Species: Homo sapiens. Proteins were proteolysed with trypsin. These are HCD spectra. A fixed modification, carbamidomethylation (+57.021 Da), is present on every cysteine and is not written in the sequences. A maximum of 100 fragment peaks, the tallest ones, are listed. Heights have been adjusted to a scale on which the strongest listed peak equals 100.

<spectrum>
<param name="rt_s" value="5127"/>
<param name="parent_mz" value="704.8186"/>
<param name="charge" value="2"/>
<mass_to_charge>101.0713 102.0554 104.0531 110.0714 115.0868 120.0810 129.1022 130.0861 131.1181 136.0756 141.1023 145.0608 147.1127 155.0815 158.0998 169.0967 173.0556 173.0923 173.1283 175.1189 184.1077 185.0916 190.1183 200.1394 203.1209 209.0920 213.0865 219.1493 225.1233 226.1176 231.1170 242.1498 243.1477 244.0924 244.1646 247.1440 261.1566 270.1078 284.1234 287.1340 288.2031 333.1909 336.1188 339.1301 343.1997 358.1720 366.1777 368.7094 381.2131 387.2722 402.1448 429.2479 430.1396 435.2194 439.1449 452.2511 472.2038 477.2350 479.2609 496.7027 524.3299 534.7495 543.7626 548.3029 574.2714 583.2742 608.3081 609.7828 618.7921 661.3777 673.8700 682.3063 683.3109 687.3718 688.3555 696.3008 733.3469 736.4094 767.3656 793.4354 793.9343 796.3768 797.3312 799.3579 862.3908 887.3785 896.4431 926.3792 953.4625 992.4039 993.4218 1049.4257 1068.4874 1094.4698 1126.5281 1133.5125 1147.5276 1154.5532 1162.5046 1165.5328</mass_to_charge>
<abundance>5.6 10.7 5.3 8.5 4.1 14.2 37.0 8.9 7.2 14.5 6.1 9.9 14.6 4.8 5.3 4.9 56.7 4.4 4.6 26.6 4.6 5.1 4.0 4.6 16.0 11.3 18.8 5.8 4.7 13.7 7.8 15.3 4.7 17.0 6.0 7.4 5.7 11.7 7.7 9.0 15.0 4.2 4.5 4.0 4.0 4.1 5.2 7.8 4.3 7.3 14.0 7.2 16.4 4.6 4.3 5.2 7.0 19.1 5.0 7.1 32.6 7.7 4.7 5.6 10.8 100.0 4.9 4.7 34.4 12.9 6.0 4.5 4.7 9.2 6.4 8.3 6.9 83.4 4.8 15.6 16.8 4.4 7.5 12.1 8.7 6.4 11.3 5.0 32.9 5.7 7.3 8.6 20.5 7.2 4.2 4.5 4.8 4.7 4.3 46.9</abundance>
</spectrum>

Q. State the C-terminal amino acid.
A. The residue is arginine (R).

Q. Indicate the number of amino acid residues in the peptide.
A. Its length is 12 residues.

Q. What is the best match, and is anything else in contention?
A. {"[+43.0058]-EAPDGCPDHVLR": 0.99}

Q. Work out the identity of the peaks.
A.
175.1189: y1
288.2031: y2
387.2722: y3
524.3299: y4
736.4094: y6
368.7094: y6++
896.4431: y7
953.4625: y8
477.2350: y8++
1068.4874: y9
534.7495: y9++
1165.5328: y10
583.2742: y10++
618.7921: y11++
173.0556: b1
244.0924: b2
1147.5276: y10-H2O
574.2714: y10-H2O++
609.7828: y11-H2O++
145.0608: a1
696.3008: prec-NH3++
141.1023: int(AP-CO)
169.0967: int(AP)
185.0916: int(PD-CO)
213.0865: int(PD)
270.1078: int(PDG)
284.1234: int(APD)
430.1396: int(PDGC)
102.0554: immonium E
110.0714: immonium H

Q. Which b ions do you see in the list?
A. b1 and b2.

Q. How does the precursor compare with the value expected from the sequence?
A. Against the calculated m/z of 704.8173, the error is +1.8 ppm.

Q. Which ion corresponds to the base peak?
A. Assignment for m/z 583.2742: y10++, i.e. the last 10 residues (PDGCPDHVLR), charge 2+.

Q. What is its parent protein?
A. Neurochondrin (NCDN, Q9UBB6), residues 93 to 104.